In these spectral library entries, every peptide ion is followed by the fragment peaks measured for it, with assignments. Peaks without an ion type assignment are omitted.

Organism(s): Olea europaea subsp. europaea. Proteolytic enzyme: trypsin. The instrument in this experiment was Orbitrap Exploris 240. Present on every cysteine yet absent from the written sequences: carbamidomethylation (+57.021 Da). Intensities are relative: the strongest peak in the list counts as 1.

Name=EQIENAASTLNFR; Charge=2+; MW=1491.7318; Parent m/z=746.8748
m/z,abundance,ion
120.081,0.21,imm F
175.120,0.31,y1
240.098,0.65,b2-H2O
241.081,0.12,b2-NH3
243.134,0.16,internal-IE
258.108,0.69,b2
322.188,0.11,y2
353.181,0.32,b3-H2O
667.305,0.29,b6-H2O
668.293,0.11,b6-NH3
737.392,0.64,y6
808.429,0.93,y7
879.469,0.63,y8
993.506,1.00,y9
1105.520,0.19,y10-NH3
1122.557,0.96,y10
1235.637,0.53,y11
Probability correct: 99%

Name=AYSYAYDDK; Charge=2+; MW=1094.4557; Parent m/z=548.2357
m/z,abundance,ion
129.102,0.21,y1-H2O
136.076,1.00,imm Y
147.113,0.14,y1
207.113,0.74,a2
223.107,0.16,internal-YS-CO
235.108,0.18,b2
251.102,0.16,internal-YS
262.140,0.20,y2
322.139,0.15,b3
377.171,0.13,y3
540.230,0.16,y4
611.272,0.15,y5
861.369,0.28,y7
Probability correct: 99%

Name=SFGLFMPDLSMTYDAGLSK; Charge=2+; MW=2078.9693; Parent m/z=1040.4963
m/z,abundance,ion
120.081,0.43,imm F
129.103,0.05,y1-H2O
136.076,0.05,imm Y
143.118,0.07,internal-GL-CO
171.113,0.06,internal-GL
207.113,0.27,a2
213.087,0.15,internal-PD
234.146,0.13,y2
235.108,0.29,b2
261.158,0.06,internal-LF
274.120,0.07,b3-H2O
292.129,0.85,b3
318.181,0.23,internal-FGL
326.171,0.10,internal-PDL
377.219,0.24,a4
387.202,0.21,b4-H2O
404.252,0.12,y4
405.211,0.22,b4
413.205,0.07,internal-PDLS
475.288,0.23,y5
524.288,0.14,a5
534.271,0.15,b5-H2O
544.246,0.05,internal-PDLSM
552.285,0.13,b5
590.310,0.22,y6
645.291,0.05,internal-PDLSMT
665.309,0.06,b6-H2O
699.330,0.06,y13^2
699.838,0.07,y13^2 isotope
753.380,0.17,y7
854.428,0.16,y8
985.463,0.11,y9
1072.499,0.20,y10
1185.580,0.13,y11
1300.607,0.06,y12
1379.655,0.06,y13-H2O
1380.652,0.09,y13-NH3
1397.667,0.77,y13
1398.663,1.00,y13 isotope
1528.701,0.16,y14
1529.709,0.24,y14 isotope
1675.798,0.07,y15
Probability correct: 99%

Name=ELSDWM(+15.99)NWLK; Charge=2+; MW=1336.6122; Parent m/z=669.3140
m/z,abundance,ion
129.102,0.09,y1-H2O
130.086,0.12,y1-NH3
147.113,0.24,y1
159.091,0.34,imm W
175.071,0.04,internal-SD-CO
201.123,0.02,internal-LS
203.066,0.07,internal-SD
215.139,1.00,a2
225.123,0.15,b2-H2O
243.134,0.15,b2
260.196,0.13,y2
262.085,0.02,internal-M(+15.99)N
274.119,0.03,internal-DW-CO
301.128,0.02,internal-NW
302.114,0.03,internal-DW
312.155,0.06,b3-H2O
371.135,0.02,internal-SDW-H2O
389.145,0.07,internal-SDW
438.707,0.03,y6-NH3^2
446.274,0.06,y3
447.218,0.03,y6^2
448.165,0.09,internal-WM(+15.99)N
560.320,0.10,y4
613.262,0.05,b5-H2O
634.248,0.03,internal-WM(+15.99)NW
643.360,0.05,y5-CH4SO
707.355,0.23,y5
893.432,0.20,y6
944.463,0.05,y7-CH4SO
1008.460,0.11,y7
1031.495,0.16,y8-CH4SO
1077.486,0.03,y8-H2O
1078.469,0.02,y8-NH3
1095.490,0.31,y8
Probability correct: 99%

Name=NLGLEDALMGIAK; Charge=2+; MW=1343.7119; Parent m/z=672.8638
m/z,abundance,ion
129.103,0.17,y1-H2O
147.113,0.13,y1
200.139,1.00,a2
211.108,0.10,b2-NH3
218.150,0.09,y2
228.134,0.57,b2
285.156,0.18,b3
388.258,0.20,y4
519.296,0.21,y5
703.419,0.11,y7
818.443,0.13,y8
947.484,0.23,y9
1060.572,0.09,y10
1117.597,0.36,y11
Probability correct: 99%